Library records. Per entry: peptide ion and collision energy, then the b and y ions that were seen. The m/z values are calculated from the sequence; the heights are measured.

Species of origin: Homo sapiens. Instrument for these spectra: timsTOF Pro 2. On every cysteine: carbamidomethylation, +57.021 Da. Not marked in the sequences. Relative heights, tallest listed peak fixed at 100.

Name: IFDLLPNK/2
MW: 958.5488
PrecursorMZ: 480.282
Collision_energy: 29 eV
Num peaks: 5
358.208 57 y3
471.293 7 y4
699.404 47 y6
699.408 37 b6
846.472 100 y7

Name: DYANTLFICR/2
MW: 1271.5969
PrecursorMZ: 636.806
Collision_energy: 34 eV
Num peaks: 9
279.098 73 b2
448.234 100 y3
595.302 40 y4
678.309 64 b6
708.386 43 y5
809.434 48 y6
923.477 39 y7
938.462 17 b8
994.514 44 y8

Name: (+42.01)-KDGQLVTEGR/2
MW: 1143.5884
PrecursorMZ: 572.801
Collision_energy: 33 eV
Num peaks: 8
343.161 29 b3
462.231 17 y4
561.299 13 y5
674.383 17 y6
784.420 31 b7
802.442 100 y7
859.463 31 y8
913.463 15 b8

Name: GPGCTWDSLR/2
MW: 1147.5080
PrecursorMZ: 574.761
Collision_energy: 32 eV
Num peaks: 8
372.134 43 b4
375.235 63 y3
490.262 33 y4
676.341 47 y5
774.288 38 b7
777.389 100 y6
937.420 34 y7
994.441 45 y8

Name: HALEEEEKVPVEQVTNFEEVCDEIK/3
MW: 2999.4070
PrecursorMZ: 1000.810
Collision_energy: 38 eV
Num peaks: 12
451.230 29 b4
533.264 66 b9++
664.297 100 y5
763.365 40 y6
809.410 86 b14++
916.955 73 b16++
968.454 75 y16++
990.489 87 b17++
1065.521 60 b9
1340.121 39 y22++
1383.610 36 y11
1610.737 44 y13

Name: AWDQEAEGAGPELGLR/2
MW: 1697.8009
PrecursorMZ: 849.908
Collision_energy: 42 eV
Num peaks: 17
258.124 25 b2
345.224 9 y3
373.151 16 b3
458.309 26 y4
501.209 20 b4
587.351 19 y5
630.252 39 b5
684.404 27 y6
701.289 24 b6
741.425 42 y7
812.462 32 y8
830.332 16 b7
869.484 100 y9
998.527 34 y10
1069.564 19 y11
1198.606 11 y12
1441.692 7 y14

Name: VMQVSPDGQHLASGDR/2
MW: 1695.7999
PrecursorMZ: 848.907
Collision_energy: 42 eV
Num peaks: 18
231.116 67 b2
359.175 61 b3
434.199 52 y4
458.243 59 b4
505.237 51 y5
545.275 51 b5
618.321 35 y6
642.328 33 b6
755.379 31 y7
757.355 53 b7
940.460 29 y9
942.435 21 b9
1055.486 26 y10
1152.539 100 y11
1192.578 11 b11
1239.571 29 y12
1338.640 42 y13
1466.698 48 y14

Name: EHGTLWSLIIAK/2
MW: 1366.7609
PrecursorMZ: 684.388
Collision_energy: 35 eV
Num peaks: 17
267.109 59 b2
331.234 48 y3
425.178 60 b4
444.318 38 y4
538.262 85 b5
557.402 45 y5
644.434 100 y6
724.341 76 b6
811.373 34 b7
830.513 44 y7
924.457 42 b8
943.598 47 y8
1037.542 79 b9
1044.645 65 y9
1101.667 41 y10
1150.625 17 b10
1238.726 5 y11

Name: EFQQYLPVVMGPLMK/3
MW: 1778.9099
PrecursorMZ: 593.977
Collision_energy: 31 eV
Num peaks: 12
278.153 86 y2
405.177 85 b3
486.274 90 y9++
488.290 66 y4
533.235 69 b4
545.312 78 y5
676.352 50 y6
696.299 31 b5
775.420 100 y7
809.383 84 b6
874.489 37 y8
971.542 40 y9

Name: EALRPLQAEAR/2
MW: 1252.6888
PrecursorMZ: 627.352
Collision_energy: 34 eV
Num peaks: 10
375.199 72 y3
446.236 60 y4
470.272 100 b4
567.325 53 b5
574.294 81 y5
680.409 47 b6
784.431 40 y7
808.468 30 b7
1008.547 34 b9
1079.584 38 b10

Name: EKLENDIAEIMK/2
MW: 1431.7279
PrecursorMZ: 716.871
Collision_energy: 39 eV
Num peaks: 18
258.145 60 b2
278.153 58 y2
371.229 42 b3
391.237 43 y3
500.271 36 b4
520.280 38 y4
591.317 43 y5
704.401 35 y6
729.341 100 b6
819.428 30 y7
842.425 35 b7
913.463 39 b8
933.471 39 y8
1042.505 41 b9
1062.514 52 y9
1155.589 57 b10
1175.598 58 y10
1286.630 26 b11

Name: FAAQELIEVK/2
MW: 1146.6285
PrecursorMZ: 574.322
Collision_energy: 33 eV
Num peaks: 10
375.224 45 y3
418.208 66 b4
488.308 47 y4
547.251 72 b5
601.392 19 y5
730.435 54 y6
858.493 35 y7
902.462 100 b8
929.530 41 y8
1000.567 32 y9

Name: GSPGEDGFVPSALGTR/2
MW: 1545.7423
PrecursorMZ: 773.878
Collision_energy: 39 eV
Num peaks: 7
299.135 6 b4
543.205 36 b6
701.394 100 y7
846.363 37 b9
1004.552 54 y10
1119.579 24 y11
1248.622 6 y12